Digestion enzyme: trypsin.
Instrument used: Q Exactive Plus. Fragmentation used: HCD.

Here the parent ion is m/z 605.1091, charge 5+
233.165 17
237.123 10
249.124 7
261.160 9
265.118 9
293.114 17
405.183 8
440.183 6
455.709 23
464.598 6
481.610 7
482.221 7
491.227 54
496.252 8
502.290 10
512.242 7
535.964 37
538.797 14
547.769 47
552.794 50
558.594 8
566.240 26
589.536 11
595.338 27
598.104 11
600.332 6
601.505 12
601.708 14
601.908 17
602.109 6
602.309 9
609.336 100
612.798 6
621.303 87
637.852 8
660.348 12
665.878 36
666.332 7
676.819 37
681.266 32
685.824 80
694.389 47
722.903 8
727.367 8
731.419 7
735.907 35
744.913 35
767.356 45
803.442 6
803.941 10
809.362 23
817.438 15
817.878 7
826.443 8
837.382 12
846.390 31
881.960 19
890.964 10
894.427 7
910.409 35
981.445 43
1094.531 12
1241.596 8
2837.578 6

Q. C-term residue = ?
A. Arginine, written R.

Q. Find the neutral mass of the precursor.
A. Result 3020.509 Da; calc: (m/z − 1.00728) × 5.

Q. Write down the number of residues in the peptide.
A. Residues: 24.

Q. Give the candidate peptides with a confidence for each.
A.
1) VDKHERPELLLGTYEFLATKDYC(nem)R [99%]

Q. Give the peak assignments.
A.
b10²⁺ 609.34
y9²⁺ 621.30
y10²⁺ 685.82
y7²⁺ 491.23
b9²⁺ 552.79
b12²⁺ 694.39
y8²⁺ 547.77
y11²⁺ 767.36
y7 981.45
y10-H2O²⁺ 676.82
b11²⁺ 665.88
b13-H2O²⁺ 735.91
y6 910.41
b13²⁺ 744.91
y4 681.27
y13²⁺ 846.39
y3 566.24
y6²⁺ 455.71
y5 809.36
b15-H2O²⁺ 881.96
p-NH3⁵⁺+i 601.91
int YE 293.11
int FL-CO 233.17
b14-H2O²⁺ 817.44
p-NH3⁵⁺ 601.71
y13-H2O²⁺ 837.38
y8 1094.53
p-H2O⁵⁺ 601.51
int TY-CO 237.12
b15²⁺ 890.96
int TY 265.12
p-NH3⁵⁺+3i 602.31
int FL 261.16
y5²⁺ 405.18
b8²⁺ 496.25
y9 1241.60
b14²⁺ 826.44
y12²⁺ 817.88
y14-NH3²⁺ 894.43
y7-H2O²⁺ 482.22
b10-H2O²⁺ 600.33
p-NH3⁵⁺+2i 602.11
int YEF 440.18

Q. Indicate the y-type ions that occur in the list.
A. y3, y4, y5, y6, y7, y8, y9, y10, y11, y12 and y13.

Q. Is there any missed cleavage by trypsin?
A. Yes, 2: after K3 and K20.

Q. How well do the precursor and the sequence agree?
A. Expected m/z 605.1086; deviation +0.8 ppm.